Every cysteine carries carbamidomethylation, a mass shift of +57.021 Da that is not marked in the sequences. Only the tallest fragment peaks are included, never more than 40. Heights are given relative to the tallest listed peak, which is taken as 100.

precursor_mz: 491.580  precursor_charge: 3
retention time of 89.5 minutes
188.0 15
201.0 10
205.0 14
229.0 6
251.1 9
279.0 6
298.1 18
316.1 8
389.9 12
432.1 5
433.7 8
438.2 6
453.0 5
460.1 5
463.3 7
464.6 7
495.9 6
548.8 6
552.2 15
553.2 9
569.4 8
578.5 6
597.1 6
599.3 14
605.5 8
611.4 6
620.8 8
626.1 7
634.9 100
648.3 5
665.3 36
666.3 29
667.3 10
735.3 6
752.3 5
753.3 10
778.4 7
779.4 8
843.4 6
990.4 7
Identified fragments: [(205.0, "y1"), (251.1, "a2"), (279.0, "b2"), (599.3, "b10++"), (634.9, "b11++"), (665.3, "b5-NH3")]
First choice: DYFKKEAIAMAW 90%
Formula: C70H101N15O18S; Share of listed intensity explained: 38%; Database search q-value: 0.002; Protein match: Alanine--tRNA ligase (ala1, O13914); Observed mass: 1471.718 Da; Residues the ladder does not order: D1-Y2, F3-M10

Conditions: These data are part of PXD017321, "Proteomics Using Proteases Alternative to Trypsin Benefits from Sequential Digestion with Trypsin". Species of origin: Schizosaccharomyces pombe OY26. Experimental condition: strain: oy26; material: whole cell lysate; extract: in-gel digest with AspN. The digestion used Asp-N. MS instrument: LTQ Orbitrap Elite | fragmentation: CID. Fragment m/z values are accurate only to about 0.5.